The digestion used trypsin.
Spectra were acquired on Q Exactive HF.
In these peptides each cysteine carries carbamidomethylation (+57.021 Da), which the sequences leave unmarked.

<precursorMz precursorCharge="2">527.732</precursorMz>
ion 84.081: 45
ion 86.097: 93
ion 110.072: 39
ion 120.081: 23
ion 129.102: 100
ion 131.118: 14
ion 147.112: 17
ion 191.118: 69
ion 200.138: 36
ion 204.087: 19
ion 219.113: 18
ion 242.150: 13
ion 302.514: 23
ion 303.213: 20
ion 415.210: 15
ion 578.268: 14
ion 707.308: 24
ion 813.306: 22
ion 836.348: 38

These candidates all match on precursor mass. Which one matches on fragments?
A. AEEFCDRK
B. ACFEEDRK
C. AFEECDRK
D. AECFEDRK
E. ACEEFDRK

Choice C (AFEECDRK).

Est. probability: 90%
Assignments:
imm(K-NH3): 84.081
imm(F): 120.081
y1-H2O: 129.102
y1: 147.112
a2: 191.118
b2: 219.113
y2: 303.213
y4: 578.268
y5: 707.308
y6: 836.348